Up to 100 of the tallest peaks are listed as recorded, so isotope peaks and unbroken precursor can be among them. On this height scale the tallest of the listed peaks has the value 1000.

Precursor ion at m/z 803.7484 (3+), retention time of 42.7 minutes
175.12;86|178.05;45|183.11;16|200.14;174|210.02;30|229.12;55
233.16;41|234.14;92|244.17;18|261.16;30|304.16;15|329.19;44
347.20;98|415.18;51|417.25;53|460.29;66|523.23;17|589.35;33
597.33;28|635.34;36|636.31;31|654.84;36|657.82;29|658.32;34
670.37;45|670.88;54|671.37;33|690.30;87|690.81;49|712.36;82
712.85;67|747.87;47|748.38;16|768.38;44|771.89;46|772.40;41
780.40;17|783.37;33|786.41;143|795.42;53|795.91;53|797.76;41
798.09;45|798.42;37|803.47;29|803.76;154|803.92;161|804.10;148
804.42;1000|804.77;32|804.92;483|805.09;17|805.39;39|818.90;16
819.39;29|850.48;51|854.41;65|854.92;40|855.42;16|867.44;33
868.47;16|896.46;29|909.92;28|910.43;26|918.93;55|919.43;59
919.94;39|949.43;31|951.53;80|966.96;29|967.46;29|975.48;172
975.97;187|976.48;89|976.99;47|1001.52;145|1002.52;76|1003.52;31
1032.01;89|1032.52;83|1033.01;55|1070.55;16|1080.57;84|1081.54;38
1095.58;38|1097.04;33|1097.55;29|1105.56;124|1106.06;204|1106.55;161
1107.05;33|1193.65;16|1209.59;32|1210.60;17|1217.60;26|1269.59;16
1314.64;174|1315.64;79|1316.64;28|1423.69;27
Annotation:
234.14: y2 +SK
589.35: y5 +EIL
1001.52: y9
1217.60: y11 +TD
1314.64: y12 +P
657.82: y12++
783.37: y14++ +NH
818.90: y15++ +A
854.41: y16++ +A
918.93: y17++ +E
1105.56: y20++ +FII
200.14: b2 +AK
347.20: b3 +F
460.29: b4 +I
1095.58: b10
975.48: b18++
1032.01: b19++ +I
909.92: y17-H2O++
1097.04: y20-NH3++
183.11: b2-NH3
329.19: b3-H2O
966.96: b18-NH3++
797.76: prec-H2O+++
233.16: int FI-CO
261.16: int FI
658.32: y12++ 13C
798.09: prec-H2O+++ 13C
798.42: prec-H2O+++ 13C2
854.92: y16++ 13C
855.42: y16++ 13C2
910.43: y17-H2O++ 13C
919.43: y17++ 13C
919.94: y17++ 13C2
967.46: b18-NH3++ 13C
975.97: b18++ 13C
976.48: b18++ 13C2
976.99: b18++ 13C3
1002.52: y9 13C
1032.52: b19++ 13C
1106.06: y20++ 13C
1315.64: y12 13C
1316.64: y12 13C2
Interpretation: AKFIIEAANHPTDPEADEILSK (confidence 99%)
Mods: none
Chemical formula: C107H169N27O36
Precursor mass error: +0.4 ppm
Bonds covered: 14 of 21
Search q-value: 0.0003
Order not fixed by the main ion series: A1-K2, N9-H10, T12-D13, P14-D17, S21-K22

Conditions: The proteins were cleaved with trypsin. Measurements were performed with Q Exactive HF as the instrument.